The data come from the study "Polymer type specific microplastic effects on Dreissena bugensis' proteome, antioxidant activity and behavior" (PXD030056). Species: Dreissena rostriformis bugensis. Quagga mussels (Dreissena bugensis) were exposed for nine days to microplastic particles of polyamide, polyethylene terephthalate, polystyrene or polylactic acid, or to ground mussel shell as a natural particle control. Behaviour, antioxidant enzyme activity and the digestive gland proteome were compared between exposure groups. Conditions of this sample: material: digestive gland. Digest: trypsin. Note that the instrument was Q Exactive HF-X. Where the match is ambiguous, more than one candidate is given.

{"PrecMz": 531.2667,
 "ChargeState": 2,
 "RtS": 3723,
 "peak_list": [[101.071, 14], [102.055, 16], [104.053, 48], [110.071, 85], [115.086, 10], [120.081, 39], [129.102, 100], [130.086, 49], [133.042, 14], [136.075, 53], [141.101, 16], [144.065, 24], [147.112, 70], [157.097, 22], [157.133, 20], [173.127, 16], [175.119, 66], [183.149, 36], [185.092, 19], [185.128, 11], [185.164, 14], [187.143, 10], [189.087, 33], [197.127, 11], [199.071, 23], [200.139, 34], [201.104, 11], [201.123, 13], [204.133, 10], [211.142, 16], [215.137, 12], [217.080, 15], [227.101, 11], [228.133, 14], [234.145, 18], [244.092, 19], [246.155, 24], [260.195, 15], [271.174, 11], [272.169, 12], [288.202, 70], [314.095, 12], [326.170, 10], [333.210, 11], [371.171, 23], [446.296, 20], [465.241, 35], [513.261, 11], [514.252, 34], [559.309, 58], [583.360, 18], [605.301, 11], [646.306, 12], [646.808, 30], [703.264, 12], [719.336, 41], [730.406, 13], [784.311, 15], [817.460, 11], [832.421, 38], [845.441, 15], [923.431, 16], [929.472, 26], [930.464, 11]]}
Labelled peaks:
mz,ion
110.07,Imm-H
120.08,Imm-F
129.10,y1-H2O
130.09,y1-NH3
147.11,y1
189.09,a2
199.07,b2-H2O
215.14,y4-NH3²⁺
217.08,b2
260.20,y2
314.10,b3-H2O
446.30,y4
465.24,y8-NH3²⁺
583.36,y5
703.26,b6
784.31,b7-H2O
845.44,y7
929.47,y8-NH3
Assignment: DTDFHSVLK
Certainty: very strong
Monoisotopic mass: 1060.5189 Da | Precursor error: -0.1 ppm | Backbone bonds with an ion: 6 of 8 | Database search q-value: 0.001 | Source protein: Leucine zipper transcription factor-like protein 1 (DPMN_076467, A0A9D4BNE1) | Measured neutral mass: 1060.519 Da